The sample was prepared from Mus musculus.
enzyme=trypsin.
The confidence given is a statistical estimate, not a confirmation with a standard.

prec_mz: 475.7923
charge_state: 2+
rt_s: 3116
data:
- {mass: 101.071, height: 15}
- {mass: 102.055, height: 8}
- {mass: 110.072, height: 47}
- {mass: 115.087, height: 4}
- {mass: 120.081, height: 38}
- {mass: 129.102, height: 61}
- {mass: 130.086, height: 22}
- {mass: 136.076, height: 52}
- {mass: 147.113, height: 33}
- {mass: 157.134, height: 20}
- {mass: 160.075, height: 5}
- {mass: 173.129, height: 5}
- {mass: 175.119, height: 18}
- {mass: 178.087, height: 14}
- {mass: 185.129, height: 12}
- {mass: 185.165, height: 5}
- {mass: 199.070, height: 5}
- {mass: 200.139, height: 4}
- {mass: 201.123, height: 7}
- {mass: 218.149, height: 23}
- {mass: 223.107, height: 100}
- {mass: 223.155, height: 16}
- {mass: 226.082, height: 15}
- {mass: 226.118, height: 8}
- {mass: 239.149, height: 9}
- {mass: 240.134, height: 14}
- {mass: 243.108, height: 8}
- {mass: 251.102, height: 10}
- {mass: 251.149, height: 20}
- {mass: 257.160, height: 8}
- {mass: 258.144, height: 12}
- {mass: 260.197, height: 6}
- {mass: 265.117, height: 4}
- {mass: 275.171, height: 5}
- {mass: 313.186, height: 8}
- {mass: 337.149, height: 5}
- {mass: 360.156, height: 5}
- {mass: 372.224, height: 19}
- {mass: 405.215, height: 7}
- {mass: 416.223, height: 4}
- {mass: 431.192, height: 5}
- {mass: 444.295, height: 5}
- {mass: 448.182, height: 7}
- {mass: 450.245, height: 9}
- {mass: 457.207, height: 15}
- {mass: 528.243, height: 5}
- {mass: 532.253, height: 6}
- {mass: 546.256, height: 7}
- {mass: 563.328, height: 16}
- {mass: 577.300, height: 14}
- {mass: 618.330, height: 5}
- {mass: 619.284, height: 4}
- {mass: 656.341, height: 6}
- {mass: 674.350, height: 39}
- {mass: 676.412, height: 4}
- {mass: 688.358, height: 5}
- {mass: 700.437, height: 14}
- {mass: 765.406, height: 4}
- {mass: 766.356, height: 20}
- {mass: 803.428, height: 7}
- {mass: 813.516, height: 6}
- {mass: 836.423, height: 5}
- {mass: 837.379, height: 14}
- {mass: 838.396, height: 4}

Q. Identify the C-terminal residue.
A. Lysine, i.e. K.

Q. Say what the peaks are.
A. y1 = 147.113; y2 = 275.171; y6 = 700.437; y7 = 813.516; b2 = 251.149; b4 = 450.245; b5 = 563.328; b6 = 676.412; y1-H2O = 129.102; y1-NH3 = 130.086; y2-H2O = 257.160; y2-NH3 = 258.144; a2 = 223.155; internal LAQ = 313.186; Q immonium = 101.071; H immonium = 110.072

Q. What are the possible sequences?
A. {"HLAQLLQK": "high"}

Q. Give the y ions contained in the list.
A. y1, y2, y6 and y7.

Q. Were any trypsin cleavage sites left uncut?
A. Zero missed sites.